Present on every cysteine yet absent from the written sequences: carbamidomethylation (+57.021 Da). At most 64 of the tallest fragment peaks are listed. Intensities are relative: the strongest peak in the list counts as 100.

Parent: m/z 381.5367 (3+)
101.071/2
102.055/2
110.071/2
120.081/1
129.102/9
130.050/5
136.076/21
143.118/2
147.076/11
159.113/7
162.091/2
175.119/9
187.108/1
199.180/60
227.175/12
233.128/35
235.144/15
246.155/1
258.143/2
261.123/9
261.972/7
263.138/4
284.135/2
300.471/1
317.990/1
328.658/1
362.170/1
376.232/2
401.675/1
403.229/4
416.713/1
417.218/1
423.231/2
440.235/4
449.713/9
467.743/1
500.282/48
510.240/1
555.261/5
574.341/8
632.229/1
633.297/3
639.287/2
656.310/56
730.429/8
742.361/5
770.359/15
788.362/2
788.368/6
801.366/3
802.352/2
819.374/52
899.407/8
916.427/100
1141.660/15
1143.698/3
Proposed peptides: {"LLPYTDRHQ": "99%"}
Modifications: none
Formula: C51H79N15O15
Monoisotopic mass: 1141.5880 Da
Share of listed intensity explained: 71%
Bonds covered: 7 of 8
Taxon: Escherichia coli
Fragment assignments:
916.427 → y7
199.180 → a2
656.310 → y5
819.374 → y6
233.128 → internal-PY-28
136.076 → immonium Y
770.359 → internal-PYTDRH
227.175 → b2
147.076 → y1
261.123 → internal-PY
449.713 → y7-18^2
899.407 → y7-17
555.261 → y4
130.050 → y1-17
440.235 → y3
633.297 → internal-PYTDR
801.366 → y6-18
284.135 → y2
110.071 → immonium H
639.287 → y5-17
101.071 → immonium Q
802.352 → y6-17
510.240 → internal-TDRH
328.658 → y5^2
362.170 → internal-PYT
401.675 → y6-17^2

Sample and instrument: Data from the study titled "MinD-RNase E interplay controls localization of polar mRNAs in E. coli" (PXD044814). The analysed material came from Escherichia coli. Sample conditions: strain: chi1488 (minicell-producing); material: minicells (cell poles); extract: anti-GFP pull-down of MS2-GFP-bound RNA, on-bead tryptic digest. Protease for the digest: trypsin. Spectrometer: Q Exactive Plus. The software merged each recognised isotope cluster into one peak at charge 1.